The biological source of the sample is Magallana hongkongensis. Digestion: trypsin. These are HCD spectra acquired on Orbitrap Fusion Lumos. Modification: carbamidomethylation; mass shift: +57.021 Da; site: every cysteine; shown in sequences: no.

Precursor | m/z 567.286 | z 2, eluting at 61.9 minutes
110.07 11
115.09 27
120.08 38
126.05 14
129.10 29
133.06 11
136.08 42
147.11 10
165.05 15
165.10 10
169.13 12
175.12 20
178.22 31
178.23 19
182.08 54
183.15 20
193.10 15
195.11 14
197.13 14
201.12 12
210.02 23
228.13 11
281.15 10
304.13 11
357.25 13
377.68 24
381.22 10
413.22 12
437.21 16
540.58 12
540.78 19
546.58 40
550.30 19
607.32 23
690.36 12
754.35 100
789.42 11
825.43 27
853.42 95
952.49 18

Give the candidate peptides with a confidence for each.
DAIHLGM[Oxidation]VVY
Confidence: high, 99%

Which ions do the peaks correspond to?
182.08 [y1], 281.15 [y2], 437.21 [b4], 550.30 [b5], 607.32 [b6], 754.35 [b7], 377.68 [b7²⁺], 853.42 [b8], 952.49 [b9], 690.36 [b7-CH4SO], 789.42 [b8-CH4SO], 825.43 [a8], 110.07 [imm. H], 136.08 [imm. Y]

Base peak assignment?
mz=754.35; ion=b7; description=the first 7 residues (DAIHLGM), charge 1+

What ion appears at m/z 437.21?
The signal at m/z 437.21 corresponds to b4, namely the first 4 residues (DAIH), charge 1+.

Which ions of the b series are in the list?
b4, b5, b6, b7, b8 and b9.

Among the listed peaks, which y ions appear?
y1 and y2.